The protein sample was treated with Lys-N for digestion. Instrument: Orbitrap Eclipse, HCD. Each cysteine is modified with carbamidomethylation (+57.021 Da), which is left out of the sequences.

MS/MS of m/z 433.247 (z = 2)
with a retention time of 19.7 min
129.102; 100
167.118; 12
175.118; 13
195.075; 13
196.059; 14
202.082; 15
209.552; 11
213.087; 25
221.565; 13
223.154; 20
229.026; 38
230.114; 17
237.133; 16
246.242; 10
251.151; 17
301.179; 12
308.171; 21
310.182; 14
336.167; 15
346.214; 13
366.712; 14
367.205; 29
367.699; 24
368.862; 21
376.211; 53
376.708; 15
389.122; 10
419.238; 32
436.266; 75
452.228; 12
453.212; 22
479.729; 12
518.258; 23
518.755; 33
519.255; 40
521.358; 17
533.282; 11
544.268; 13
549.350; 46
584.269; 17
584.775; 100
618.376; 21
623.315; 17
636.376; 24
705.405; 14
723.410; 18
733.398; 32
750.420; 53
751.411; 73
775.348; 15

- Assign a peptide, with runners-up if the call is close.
  KAVHISNP
ID confidence: 0.98

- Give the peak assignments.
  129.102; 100 ?
167.118; 12 ?
175.118; 13 ?
195.075; 13 ?
196.059; 14 ?
202.082; 15 ?
209.552; 11 ?
213.087; 25 y2-NH3
221.565; 13 ?
223.154; 20 ?
229.026; 38 ?
230.114; 17 y2
237.133; 16 ?
246.242; 10 ?
251.151; 17 ?
301.179; 12 ?
308.171; 21 internal AVH
310.182; 14 b6-NH3++
336.167; 15 ?
346.214; 13 ?
366.712; 14 b7-H2O++
367.205; 29 b7-NH3++
367.699; 24 ?
368.862; 21 ?
376.211; 53 ?
376.708; 15 ?
389.122; 10 ?
419.238; 32 b4-NH3
436.266; 75 b4
452.228; 12 ?
453.212; 22 ?
479.729; 12 ?
518.258; 23 ?
518.755; 33 ?
519.255; 40 ?
521.358; 17 a5
533.282; 11 ?
544.268; 13 ?
549.350; 46 b5
584.269; 17 ?
584.775; 100 ?
618.376; 21 b6-H2O
623.315; 17 ?
636.376; 24 b6
705.405; 14 ?
723.410; 18 ?
733.398; 32 b7-NH3
750.420; 53 b7
751.411; 73 ?
775.348; 15 ?

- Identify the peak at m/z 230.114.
  m/z 230.114 is assigned as y2, that is, the last 2 residues (NP), charge 1+.